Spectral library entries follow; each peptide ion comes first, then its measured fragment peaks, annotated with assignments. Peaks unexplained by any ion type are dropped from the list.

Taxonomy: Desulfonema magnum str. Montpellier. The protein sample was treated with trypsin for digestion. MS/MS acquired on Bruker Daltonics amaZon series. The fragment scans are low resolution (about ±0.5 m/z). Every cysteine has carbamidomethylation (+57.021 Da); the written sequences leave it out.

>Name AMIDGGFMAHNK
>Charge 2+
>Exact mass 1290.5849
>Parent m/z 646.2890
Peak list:
- m/z=202.89; rel=8; ann=b2
- m/z=261.11; rel=16; ann=y2
- m/z=380.21; rel=4; ann=y3-H2O
- m/z=398.16; rel=25; ann=y3
- m/z=431.24; rel=37; ann=b4
- m/z=452.23; rel=4; ann=y4-NH3
- m/z=469.20; rel=8; ann=y4
- m/z=488.68; rel=14; ann=y9 2+
- m/z=545.27; rel=100; ann=b6
- m/z=600.34; rel=20; ann=y5
- m/z=637.33; rel=36; ann=parent-H2O 2+
- m/z=692.24; rel=3; ann=b7
- m/z=747.39; rel=16; ann=y6
- m/z=804.50; rel=15; ann=y7
- m/z=823.36; rel=8; ann=b8
- m/z=861.44; rel=43; ann=y8
- m/z=894.33; rel=6; ann=b9
- m/z=976.42; rel=29; ann=y9
- m/z=977.24; rel=11; ann=y9 iso1
- m/z=1031.53; rel=28; ann=b10
- m/z=1071.40; rel=22; ann=y10-H2O
- m/z=1089.66; rel=12; ann=y10
- m/z=1145.56; rel=4; ann=b11
- m/z=1146.53; rel=3; ann=b11 iso1
Conf.: 0.99